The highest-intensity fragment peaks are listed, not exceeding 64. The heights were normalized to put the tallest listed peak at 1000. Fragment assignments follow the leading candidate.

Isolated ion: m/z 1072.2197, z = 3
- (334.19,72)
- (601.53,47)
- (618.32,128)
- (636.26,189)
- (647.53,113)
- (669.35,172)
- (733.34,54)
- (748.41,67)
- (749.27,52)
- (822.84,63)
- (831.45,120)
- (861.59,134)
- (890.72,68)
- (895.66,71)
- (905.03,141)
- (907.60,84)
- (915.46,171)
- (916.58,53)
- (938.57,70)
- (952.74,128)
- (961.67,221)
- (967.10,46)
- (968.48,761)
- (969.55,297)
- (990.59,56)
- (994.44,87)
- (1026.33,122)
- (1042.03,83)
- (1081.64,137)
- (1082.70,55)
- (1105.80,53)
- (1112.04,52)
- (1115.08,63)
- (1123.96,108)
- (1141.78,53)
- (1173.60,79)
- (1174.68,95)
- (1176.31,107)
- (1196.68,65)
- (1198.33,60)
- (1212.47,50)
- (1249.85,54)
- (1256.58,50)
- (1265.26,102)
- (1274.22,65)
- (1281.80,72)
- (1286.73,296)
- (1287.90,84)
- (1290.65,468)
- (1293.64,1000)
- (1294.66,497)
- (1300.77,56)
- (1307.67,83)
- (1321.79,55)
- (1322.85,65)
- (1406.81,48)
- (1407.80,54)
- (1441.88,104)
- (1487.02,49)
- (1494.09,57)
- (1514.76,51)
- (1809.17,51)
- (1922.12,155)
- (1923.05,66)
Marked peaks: {"y5": 669.35, "y8": 968.48, "y9": 1081.64, "y10": 1196.68, "y11": 1293.64, "y11^2": 647.53, "y12": 1406.81, "y19^2": 1141.78, "y20^2": 1198.33, "y22^2": 1290.65, "b2": 334.19, "b5": 636.26, "b6": 733.34, "b11": 1286.73, "b13": 1514.76, "b14^2": 831.45, "b15^2": 905.03, "b16": 1922.12, "b16^2": 961.67, "b19^2": 1123.96, "b5-18": 618.32, "b8-18": 915.46, "b16-18^2": 952.74, "b19-18^2": 1115.08, "b8-18+i": 916.58, "y8+i": 969.55, "y9+i": 1082.70, "b11+i": 1287.90, "y11+i": 1294.66, "b16+i": 1923.05}
Proposed sequence: (cam)-YLSSQPSIQKPEVFFLPDLPTTPYFSR, likely
Observed mass: 3213.637 Da

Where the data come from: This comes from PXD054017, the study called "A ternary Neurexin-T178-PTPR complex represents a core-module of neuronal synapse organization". Species listed for the study: Mus musculus and Rattus norvegicus. Conditions of this sample: material: brain membrane fraction; treatment: affinity purification with anti-GBRG2; method: Orbitrap Elite, CID top10. The protein sample was treated with trypsin for digestion. Fragmentation mode: CID. MS2 resolution: low (0.5 m/z tolerance).